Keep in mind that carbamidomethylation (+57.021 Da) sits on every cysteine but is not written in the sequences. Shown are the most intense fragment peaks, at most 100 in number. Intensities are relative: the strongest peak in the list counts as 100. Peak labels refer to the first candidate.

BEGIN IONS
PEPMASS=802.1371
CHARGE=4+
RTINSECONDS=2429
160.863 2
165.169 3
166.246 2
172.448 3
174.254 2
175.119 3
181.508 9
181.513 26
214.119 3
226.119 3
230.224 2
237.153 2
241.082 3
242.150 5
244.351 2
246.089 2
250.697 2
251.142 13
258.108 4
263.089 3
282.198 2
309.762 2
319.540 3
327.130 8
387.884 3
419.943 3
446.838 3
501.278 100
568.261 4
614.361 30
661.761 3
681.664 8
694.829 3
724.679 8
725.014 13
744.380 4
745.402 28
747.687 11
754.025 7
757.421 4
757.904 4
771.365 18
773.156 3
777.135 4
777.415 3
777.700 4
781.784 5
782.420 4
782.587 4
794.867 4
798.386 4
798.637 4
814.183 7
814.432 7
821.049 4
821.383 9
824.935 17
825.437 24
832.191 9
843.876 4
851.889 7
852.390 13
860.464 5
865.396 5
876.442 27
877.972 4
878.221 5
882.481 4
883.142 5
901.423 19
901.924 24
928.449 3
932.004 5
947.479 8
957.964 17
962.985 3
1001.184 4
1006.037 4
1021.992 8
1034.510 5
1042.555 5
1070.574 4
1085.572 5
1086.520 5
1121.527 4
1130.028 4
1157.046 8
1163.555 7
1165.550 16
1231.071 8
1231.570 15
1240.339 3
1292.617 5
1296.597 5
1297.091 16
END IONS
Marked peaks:
ion	m/z
y1 +R	175.119
y4 +PQT	501.278
y4++	251.142
y5 +I	614.361
y6 +M	745.402
y7 +M	876.442
y8 +A	947.479
y9 +S	1034.510
y10 +E	1163.555
b13++	694.829
b15++ +AE	794.867
b16++ +N	851.889
b16+++	568.261
b17++ +V	901.423
b18++ +L	957.964
b19++ +Q	1021.992
b19+++	681.664
b20++ +E	1086.520
b20+++	724.679
b21++ +S	1130.028
b22++ +A	1165.550
b23++ +M	1231.071
b23+++	821.049
b24++ +M	1296.597
b21-NH3++	1121.527
b22-NH3++	1157.046
int. NV	214.119
int. PQ	226.119
int. LQ	242.150
int. QE	258.108
int. MM	263.089
b20+++ 13C	725.014
b23+++ 13C	821.383
b16++ 13C	852.390
b17++ 13C	901.924
b23++ 13C	1231.570
Likeliest peptide: MKADNADASDLKQAENVLQESAMMIPQTR
Certainty: 90%
Other possibilities: none
Mods: none; Molecular formula: C131H221N39O48S3; Monoisotopic mass: 3204.5213 Da; Bond coverage: 13 of 28; Species: Chlamydomonas reinhardtii; Observed mass: 3204.519 Da; Stretches of unproven order: M1-Q13, A14-E15, P26-T28

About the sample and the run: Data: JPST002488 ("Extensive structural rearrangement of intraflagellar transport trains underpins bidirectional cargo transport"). Sample from Chlamydomonas reinhardtii. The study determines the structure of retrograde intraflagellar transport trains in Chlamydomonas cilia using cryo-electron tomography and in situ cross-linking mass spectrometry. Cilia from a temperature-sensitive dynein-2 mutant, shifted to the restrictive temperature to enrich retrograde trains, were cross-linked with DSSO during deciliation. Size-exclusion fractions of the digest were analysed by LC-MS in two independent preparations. The sample: strain: CC-4422 (dhc1b-3, mt+); genotype: dhc1b-3 temperature-sensitive dynein-2 heavy chain mutant; material: cilia; treatment: 34 °C for 10 hours, in situ DSSO cross-linking; medium: Tris-acetate-phosphate (TAP); extract: DSSO cross-linked peptides, size exclusion chromatography fraction; fraction: SEC A4. Digestion: trypsin. MS instrument: Orbitrap Eclipse.